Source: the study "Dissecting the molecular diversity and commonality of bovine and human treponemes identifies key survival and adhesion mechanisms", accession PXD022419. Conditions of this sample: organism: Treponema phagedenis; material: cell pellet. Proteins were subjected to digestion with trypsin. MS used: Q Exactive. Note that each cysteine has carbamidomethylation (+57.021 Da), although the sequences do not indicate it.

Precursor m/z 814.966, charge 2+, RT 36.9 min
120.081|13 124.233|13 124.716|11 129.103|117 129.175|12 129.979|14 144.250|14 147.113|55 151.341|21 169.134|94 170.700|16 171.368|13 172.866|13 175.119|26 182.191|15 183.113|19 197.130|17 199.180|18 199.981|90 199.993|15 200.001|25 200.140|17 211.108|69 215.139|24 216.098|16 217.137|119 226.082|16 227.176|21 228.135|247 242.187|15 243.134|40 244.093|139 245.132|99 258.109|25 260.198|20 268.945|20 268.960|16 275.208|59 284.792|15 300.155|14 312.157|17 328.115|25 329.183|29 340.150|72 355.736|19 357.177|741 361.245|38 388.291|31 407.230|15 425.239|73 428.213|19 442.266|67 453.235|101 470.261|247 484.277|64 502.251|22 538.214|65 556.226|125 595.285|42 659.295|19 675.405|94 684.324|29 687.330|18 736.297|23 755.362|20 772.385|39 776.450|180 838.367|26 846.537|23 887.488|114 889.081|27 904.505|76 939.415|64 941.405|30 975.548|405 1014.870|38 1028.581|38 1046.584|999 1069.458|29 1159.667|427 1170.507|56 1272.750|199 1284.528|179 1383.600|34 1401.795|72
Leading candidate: INELIAAQTGTEIKK (99%)
Elemental formula: C71H125N19O24 | Bond coverage: 11 of 14 | From protein: ATP-dependent Clp protease proteolytic subunit (clpP, A0A0B7GZ26) | Measured neutral mass: 1627.917 Da | Order not shown by the fragments: I1-N2, G10-E12
Interpreted peaks:
  129.103 y1-H2O
  147.113 y1
  199.180 int(LI-CO)
  200.140 a2
  211.108 b2-NH3
  215.139 int(EL-CO)
  216.098 int(NE-CO)
  226.082 int(NE-H2O)
  227.176 int(LI)
  228.135 b2
  242.187 int(IK)
  243.134 int(EL)
  244.093 int(NE)
  275.208 y2
  329.183 a3
  340.150 b3-NH3
  357.177 b3
  388.291 y3
  442.266 a4
  453.235 b4-NH3
  470.261 b4
  675.405 y6
  776.450 y7
  887.488 y8-NH3
  904.505 y8
  975.548 y9
  1028.581 y10-H2O
  1046.584 y10
  1159.667 y11
  1272.750 y12
  1401.795 y13